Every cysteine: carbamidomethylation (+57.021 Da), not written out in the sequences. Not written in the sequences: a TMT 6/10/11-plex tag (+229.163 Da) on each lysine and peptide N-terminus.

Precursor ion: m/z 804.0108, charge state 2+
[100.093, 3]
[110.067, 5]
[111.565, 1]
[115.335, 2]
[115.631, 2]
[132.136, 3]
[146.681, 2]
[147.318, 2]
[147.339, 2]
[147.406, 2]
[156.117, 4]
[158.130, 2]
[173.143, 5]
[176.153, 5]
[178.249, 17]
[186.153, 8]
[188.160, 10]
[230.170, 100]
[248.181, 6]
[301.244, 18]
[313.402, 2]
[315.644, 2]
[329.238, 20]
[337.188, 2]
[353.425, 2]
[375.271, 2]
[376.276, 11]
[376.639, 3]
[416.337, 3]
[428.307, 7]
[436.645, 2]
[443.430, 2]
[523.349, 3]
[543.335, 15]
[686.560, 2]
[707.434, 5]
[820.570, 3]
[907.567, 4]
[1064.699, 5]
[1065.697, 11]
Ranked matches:
1. VVDPFSKK - 90%
Formula: C67[13C]12H130N13[15N]3O18
Matched intensity: 59%
Cleavages seen: 5 of 7
Stretches of unproven order: P4-F5, S6-K7
Labelled peaks:
230.17,whole tag
301.24,a1
329.24,b1
376.28,y1
428.31,b2
543.34,b3
820.57,y3
1064.70,y5

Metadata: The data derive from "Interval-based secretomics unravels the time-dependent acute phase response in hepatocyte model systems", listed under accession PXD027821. Organism of origin: Homo sapiens. Experimental condition: material: secretome (cell culture supernatant). Proteins were proteolysed with trypsin. What were the spectra measured on? Q Exactive.